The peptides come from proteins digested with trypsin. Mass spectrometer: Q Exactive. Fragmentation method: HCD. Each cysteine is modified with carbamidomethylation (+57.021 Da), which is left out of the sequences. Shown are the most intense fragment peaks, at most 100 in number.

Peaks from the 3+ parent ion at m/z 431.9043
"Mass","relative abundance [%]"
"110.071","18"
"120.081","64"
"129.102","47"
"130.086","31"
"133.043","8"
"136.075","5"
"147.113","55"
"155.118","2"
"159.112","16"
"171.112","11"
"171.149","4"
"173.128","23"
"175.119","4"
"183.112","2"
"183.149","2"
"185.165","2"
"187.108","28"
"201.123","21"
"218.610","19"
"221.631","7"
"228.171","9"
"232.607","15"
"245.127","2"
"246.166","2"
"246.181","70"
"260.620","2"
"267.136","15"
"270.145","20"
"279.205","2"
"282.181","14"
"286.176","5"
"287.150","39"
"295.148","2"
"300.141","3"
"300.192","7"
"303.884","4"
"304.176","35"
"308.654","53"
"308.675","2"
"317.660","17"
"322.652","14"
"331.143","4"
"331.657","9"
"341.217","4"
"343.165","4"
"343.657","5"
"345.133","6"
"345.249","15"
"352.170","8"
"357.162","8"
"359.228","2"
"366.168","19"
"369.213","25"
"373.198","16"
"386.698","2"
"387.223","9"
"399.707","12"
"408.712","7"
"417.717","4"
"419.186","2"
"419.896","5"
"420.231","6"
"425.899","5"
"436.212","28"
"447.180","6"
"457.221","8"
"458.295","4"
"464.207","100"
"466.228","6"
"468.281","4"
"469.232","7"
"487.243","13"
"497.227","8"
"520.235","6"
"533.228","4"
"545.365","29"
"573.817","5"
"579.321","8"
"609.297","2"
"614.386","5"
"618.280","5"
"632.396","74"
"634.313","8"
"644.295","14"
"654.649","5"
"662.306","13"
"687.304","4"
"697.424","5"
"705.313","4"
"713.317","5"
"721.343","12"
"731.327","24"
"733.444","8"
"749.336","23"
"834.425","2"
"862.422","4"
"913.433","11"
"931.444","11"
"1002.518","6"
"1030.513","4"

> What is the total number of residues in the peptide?
It contains 11 residues.

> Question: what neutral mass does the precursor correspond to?
1292.691 Da, i.e. (m/z − 1.00728) × 3.

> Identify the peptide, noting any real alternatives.
  FRCPTSLSVVK	very strong

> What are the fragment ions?
mz,ion
464.207,b3+
632.396,y6+
246.181,y2+
120.081,F immonium
147.113,y1+
129.102,y1-H2O+
287.150,b2-NH3+
304.176,b2+
130.086,y1-NH3+
545.365,y5+
187.108,internal SV
436.212,a3+
731.327,b6-H2O+
749.336,b6+
173.128,y3++
201.123,internal SL
366.168,b6-H2O++
159.112,internal SV-CO
345.249,y3+
232.607,b3++
644.295,b5-H2O+
282.181,internal LSV-H2O
322.652,b5-H2O++
662.306,b5+
721.343,a6+
931.444,b8-H2O+
228.171,y2-H2O+
331.657,b5++
387.223,internal SLSV
634.313,a5+
133.043,C(cam) immonium
733.444,y7+
300.192,internal LSV
447.180,b3-NH3+
466.228,b8-H2O++
425.899,precursor-H2O+++
573.817,y10++
614.386,y6-H2O+
286.176,internal SVV
1030.513,b9-H2O+
862.422,b7+
183.112,internal SL-H2O
834.425,a7+

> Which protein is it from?
Caveolae-associated protein 4 (CAVIN4, Q5BKX8), residues 139 to 149.

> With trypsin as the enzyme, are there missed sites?
The enzyme failed to cut after R2, giving a count of 1.